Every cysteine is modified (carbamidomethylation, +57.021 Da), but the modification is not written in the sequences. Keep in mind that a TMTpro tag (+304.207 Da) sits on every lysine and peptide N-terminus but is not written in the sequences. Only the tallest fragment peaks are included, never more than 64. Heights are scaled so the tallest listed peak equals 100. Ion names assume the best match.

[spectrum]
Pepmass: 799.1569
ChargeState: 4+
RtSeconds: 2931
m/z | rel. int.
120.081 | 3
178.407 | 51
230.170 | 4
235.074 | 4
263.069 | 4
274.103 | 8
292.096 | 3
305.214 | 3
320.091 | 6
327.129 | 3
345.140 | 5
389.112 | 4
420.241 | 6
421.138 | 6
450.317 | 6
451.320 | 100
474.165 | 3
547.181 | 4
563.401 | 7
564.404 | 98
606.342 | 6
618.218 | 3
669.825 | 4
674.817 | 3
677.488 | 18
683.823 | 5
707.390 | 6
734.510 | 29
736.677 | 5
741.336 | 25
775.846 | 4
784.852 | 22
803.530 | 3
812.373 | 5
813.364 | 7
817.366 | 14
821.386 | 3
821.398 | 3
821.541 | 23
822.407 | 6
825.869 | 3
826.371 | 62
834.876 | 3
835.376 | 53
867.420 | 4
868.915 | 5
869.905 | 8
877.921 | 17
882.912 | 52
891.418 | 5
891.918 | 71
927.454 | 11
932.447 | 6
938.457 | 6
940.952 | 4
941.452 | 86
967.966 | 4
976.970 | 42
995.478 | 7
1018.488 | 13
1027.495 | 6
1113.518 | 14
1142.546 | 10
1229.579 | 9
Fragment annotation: y1 (451.320), y2 (564.404), b15²⁺ (941.452), b14²⁺ (891.918), b13-H2O²⁺ (826.371), b13²⁺ (835.376), b14-H2O²⁺ (882.912), b16²⁺ (976.970), y4 (734.510), b11²⁺ (741.336), y5 (821.541), b12²⁺ (784.852), y3 (677.488), b19²⁺ (1113.518), b17-H2O²⁺ (1018.488), b8 (1142.546), b9 (1229.579), int TGD (274.103), b7 (995.478), b15-H2O²⁺ (932.447), b3 (606.342), b6 (938.457), b17²⁺ (1027.495), b4 (707.390), int GDM[Oxidation] (320.091), int TGDM[Oxidation] (421.138), b1 (420.241), b10²⁺ (683.823), int ATGD (345.140), b5 (867.420), b12-H2O²⁺ (775.846), int M[Oxidation]S (235.074), int DM[Oxidation] (263.069), b16-H2O²⁺ (967.966), whole tag (305.214), int M[Oxidation]SG (292.096), y5-H2O (803.530), b10-H2O²⁺ (674.817), Imm-F (120.081)
Plausible peptides:
- DSVTCAGFSHDSTLVATGDM[Oxidation]SGLLK	secure
PTMs: oxidation on M20; Calculated monoisotopic mass: 3192.5928 Da; Error: +1.8 ppm; Share of listed intensity explained: 82%; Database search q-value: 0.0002; Taxon: Homo sapiens; Residues whose order the peaks leave open: S2-V3, G18-D19

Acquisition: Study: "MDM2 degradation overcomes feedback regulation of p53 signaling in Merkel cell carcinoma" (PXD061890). organism=Homo sapiens. The peptides come from proteins digested with trypsin. Spectra were recorded on Orbitrap Fusion Lumos using HCD fragmentation.